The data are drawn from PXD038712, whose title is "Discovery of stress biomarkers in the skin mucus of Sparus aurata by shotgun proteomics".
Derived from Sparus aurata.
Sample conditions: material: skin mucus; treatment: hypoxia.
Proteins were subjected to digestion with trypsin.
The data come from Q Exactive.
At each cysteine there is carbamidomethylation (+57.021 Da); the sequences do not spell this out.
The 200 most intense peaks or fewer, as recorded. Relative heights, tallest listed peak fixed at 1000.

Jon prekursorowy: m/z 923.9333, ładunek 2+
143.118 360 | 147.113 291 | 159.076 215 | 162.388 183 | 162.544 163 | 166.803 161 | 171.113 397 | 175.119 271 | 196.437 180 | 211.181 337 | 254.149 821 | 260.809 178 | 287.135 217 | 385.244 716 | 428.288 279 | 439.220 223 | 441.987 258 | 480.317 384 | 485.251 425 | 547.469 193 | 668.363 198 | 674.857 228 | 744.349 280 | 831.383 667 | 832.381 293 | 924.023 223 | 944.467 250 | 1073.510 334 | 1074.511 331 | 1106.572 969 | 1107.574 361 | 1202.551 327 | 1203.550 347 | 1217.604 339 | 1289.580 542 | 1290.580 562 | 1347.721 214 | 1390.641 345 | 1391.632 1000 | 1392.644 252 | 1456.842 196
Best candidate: AVTGQTSEELSCVFYR
Certainty: high, 99%
Elemental formula: C79H123N21O28S | Precursor error: -2.5 ppm | Share of listed intensity explained: 47% | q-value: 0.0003
Peak assignments: 175.119: y1+; 485.251: y3+; 744.349: y5+; 831.383: y6+; 944.467: y7+; 1073.510: y8+; 1202.551: y9+; 1289.580: y10+; 1390.641: y11+; 171.113: b2+; 254.149: b3-H2O+; 143.118: a2+; 287.135: int TGQ; 832.381: y6+ iso1; 1074.511: y8+ iso1; 1203.550: y9+ iso1; 1290.580: y10+ iso1